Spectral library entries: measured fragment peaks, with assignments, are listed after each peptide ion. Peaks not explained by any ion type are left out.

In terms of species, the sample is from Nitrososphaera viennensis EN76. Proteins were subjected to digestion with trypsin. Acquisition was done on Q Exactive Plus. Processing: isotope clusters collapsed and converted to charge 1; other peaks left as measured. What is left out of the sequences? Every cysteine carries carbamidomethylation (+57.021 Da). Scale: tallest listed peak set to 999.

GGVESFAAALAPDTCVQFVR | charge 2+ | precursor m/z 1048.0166
175.119,"51" <y1>
214.119,"42" <b3>
290.150,"14" <FAA internal>
306.143,"12" <SFA internal>
343.159,"15" <b4>
559.252,"27" <b6-H2O>
577.256,"15" <b6>
701.325,"45" <b8-H2O>
719.338,"36" <b8>
772.361,"39" <b9-H2O>
790.376,"68" <b9>
909.462,"180" <y7>
974.496,"13" <b11>
1024.488,"17" <y8>
1121.543,"999" <y9>
1192.579,"641" <y10>
1305.662,"405" <y11>
1376.702,"326" <y12>
1447.736,"236" <y13>
1518.782,"178" <y14>
1665.831,"11" <y15>
Estimated confidence: 0.99

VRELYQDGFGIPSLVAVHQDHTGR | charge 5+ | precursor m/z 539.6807
185.092,"146" <PS internal>
185.165,"21" <LV-CO internal>
205.098,"28" <GF internal>
213.160,"22" <LV internal>
239.150,"22" <b2-NH3>
262.118,"60" <GFG internal>
280.166,"70" <IPS-H2O internal>
292.130,"44" <YQ internal>
298.176,"42" <IPS internal>
333.188,"38" <y3>
377.146,"67" <DGFG internal>
385.222,"37" <b3>
397.245,"23" <PSLV internal>
468.279,"93" <PSLVA internal>
470.246,"109" <y4>
475.237,"51" <y8++>
498.303,"460" <b4>
551.273,"25" <y10-H2O++>
585.270,"93" <y5>
633.374,"138" <a5>
651.843,"23" <y12-NH3++>
661.364,"498" <b5>
713.332,"216" <y6>
789.417,"48" <b6>
850.389,"472" <y7>
904.448,"101" <b7>
949.461,"100" <y8>
961.475,"143" <b8>
1020.494,"140" <y9>
1119.566,"314" <y10>
1148.547,"43" <b10-NH3>
1165.568,"98" <b10>
1232.653,"193" <y11>
1319.682,"272" <y12>
1416.734,"999" <y13>
Estimated confidence: 0.99

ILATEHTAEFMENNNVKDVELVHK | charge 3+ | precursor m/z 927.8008
199.180,"443" <a2>
227.175,"410" <b2>
266.161,"415" <y2-H2O>
284.172,"999" <y2>
298.213,"85" <b3>
383.240,"91" <y3>
439.191,"37" <ATEH internal>
484.284,"46" <y8++>
496.325,"115" <y4>
510.294,"64" <b5-H2O>
625.365,"64" <y5>
665.370,"74" <b6>
724.440,"109" <y6>
766.413,"67" <b7>
839.458,"226" <y7>
922.130,"74" <prec-NH3+++>
966.490,"172" <b9>
967.545,"396" <y8>
1066.628,"70" <y9>
1079.024,"43" <b19++>
1113.550,"72" <b10>
1127.562,"53" <y19++>
1128.054,"85" <y19++ isotope>
1244.607,"57" <b11>
1373.633,"81" <b12>
1815.875,"98" <y15>
2117.022,"121" <y18>
Estimated confidence: 0.99

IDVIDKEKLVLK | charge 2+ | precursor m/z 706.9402
129.102,"683" <y1-H2O>
130.086,"145" <y1-NH3>
147.113,"875" <y1>
201.123,"289" <a2>
229.118,"791" <b2>
242.186,"94" <y2-H2O>
260.197,"675" <y2>
300.193,"99" <a3>
328.187,"999" <b3>
359.264,"68" <y3>
556.293,"78" <b5>
592.883,"316" <y10++>
600.443,"85" <y5>
650.396,"296" <y11++>
729.477,"97" <y6>
857.581,"159" <y7>
972.613,"525" <y8>
1054.593,"71" <b9>
1085.688,"300" <y9>
1153.670,"364" <b10>
Estimated confidence: 0.99